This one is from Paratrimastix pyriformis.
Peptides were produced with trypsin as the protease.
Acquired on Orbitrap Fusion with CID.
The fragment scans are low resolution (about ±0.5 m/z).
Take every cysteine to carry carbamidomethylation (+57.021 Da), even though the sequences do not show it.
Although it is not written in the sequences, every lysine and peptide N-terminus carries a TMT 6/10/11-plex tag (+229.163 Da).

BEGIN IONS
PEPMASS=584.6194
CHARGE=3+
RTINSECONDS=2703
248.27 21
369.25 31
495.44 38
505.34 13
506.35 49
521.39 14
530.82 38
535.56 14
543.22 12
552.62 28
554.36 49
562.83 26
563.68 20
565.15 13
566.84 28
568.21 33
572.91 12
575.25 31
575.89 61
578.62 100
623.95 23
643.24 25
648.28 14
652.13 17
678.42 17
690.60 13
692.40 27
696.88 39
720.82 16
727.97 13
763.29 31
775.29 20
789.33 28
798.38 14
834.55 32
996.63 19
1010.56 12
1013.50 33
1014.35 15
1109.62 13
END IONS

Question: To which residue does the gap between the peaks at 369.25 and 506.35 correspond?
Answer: Gap: 137.10 | Match: histidine (H) | Residue mass: 137.06

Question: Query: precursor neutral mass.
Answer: Applying (m/z − 1.00728) × 3 yields 1750.836 Da.

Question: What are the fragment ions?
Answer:
- 369.25: y3 +GHR
- 506.35: y4 +H
- 643.24: y5 +H
- 495.44: y8++ +AFQ
- 763.29: b4
- 834.55: b5 +A
- 1109.62: b7 +FQ
- 623.95: b8++ +H
- 692.40: b9++ +H
- 720.82: b10++ +G
- 789.33: b11++ +H
- 578.62: parent-H2O+++

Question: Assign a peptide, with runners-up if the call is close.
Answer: MICEAFQHHGHR (very strong)

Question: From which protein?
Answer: 6-deoxyerythronolide-B synthase EryA1 (PAPYR_2110, A0ABQ8UUU9), residues 211 to 222.

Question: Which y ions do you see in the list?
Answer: y3, y4, y5 and y8.

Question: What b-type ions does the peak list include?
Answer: b4, b5, b7, b8, b9, b10 and b11.